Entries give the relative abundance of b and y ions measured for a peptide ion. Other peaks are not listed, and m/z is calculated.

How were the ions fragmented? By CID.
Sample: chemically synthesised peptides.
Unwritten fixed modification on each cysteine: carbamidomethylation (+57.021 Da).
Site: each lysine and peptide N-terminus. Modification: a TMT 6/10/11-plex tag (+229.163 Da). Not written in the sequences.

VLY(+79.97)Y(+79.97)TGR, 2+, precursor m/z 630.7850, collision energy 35
932.331|100 "y6"
329.239|79 "b1"
1086.451|36 "b6"
442.323|29 "b2"
819.247|28 "y5"
685.352|24 "b3"
232.140|20 "y2"
1029.430|18 "b5"
576.218|11 "y4"
928.382|11 "b4"
466.669|6 "y6(2+)"
333.188|5 "y3"

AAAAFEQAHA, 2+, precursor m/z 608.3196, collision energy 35
563.796|100 "b9(2+)"
989.525|91 "b8"
918.488|29 "b7"
790.430|22 "b6"
514.319|20 "b4"
661.387|19 "b5"
227.114|18 "y2"
555.252|8 "y5"
351.664|7 "y6(2+)"
443.282|7 "b3"
298.151|6 "y3"
301.207|4 "b1"
372.244|3 "b2"
426.210|3 "y4"
702.321|3 "y6"
773.358|3 "y7"
844.395|3 "y8"
915.432|3 "y9"
458.220|2 "y9(2+)"

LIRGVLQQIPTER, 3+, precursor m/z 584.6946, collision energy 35
569.369|100 "b8(2+)"
502.262|54 "y4"
625.911|49 "b9(2+)"
789.482|30 "b12(2+)"
570.822|26 "y10(2+)"
505.340|22 "b7(2+)"
615.346|14 "y5"
743.405|13 "y6"
724.961|11 "b11(2+)"
175.119|10 "y1"
612.439|10 "b3"
705.415|10 "y12(2+)"
1250.815|9 "b9"
441.310|8 "b6(2+)"
871.463|8 "y7"
306.723|6 "b3(2+)"
1137.731|6 "b8"
343.254|4 "b1"
456.338|4 "b2"
674.437|4 "b10(2+)"
768.529|4 "b5"
1009.672|4 "b7"
1140.637|4 "y10"
251.635|3 "y4(2+)"
335.234|3 "b4(2+)"
384.768|3 "b5(2+)"
405.209|3 "y3"
881.613|3 "b6"
984.547|2 "y8"
304.162|1 "y2"